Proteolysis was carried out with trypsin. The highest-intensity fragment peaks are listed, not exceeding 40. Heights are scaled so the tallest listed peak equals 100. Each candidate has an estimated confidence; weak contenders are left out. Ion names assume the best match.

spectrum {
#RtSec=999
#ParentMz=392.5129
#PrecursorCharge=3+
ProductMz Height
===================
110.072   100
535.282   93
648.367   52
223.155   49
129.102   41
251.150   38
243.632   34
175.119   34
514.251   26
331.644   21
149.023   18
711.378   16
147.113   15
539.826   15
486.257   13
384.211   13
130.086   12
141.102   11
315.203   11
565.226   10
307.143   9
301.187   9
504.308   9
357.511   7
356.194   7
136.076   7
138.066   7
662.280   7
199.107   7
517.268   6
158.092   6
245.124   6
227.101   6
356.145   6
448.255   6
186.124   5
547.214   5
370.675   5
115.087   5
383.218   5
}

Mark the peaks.
147.113	y1
307.143	y2
565.226	y4
662.280	y5
331.644	y5(2+)
514.251	b4
370.675	b6(2+)
129.102	y1-H2O
130.086	y1-NH3
547.214	y4-H2O
486.257	a4
356.145	int PEE
110.072	imm(H)
136.076	imm(Y)

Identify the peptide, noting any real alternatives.
- GRYHPEEC[Carbamidomethyl]K (secure)

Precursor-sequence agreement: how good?
Theoretical m/z 392.5136; mass error -1.8 ppm.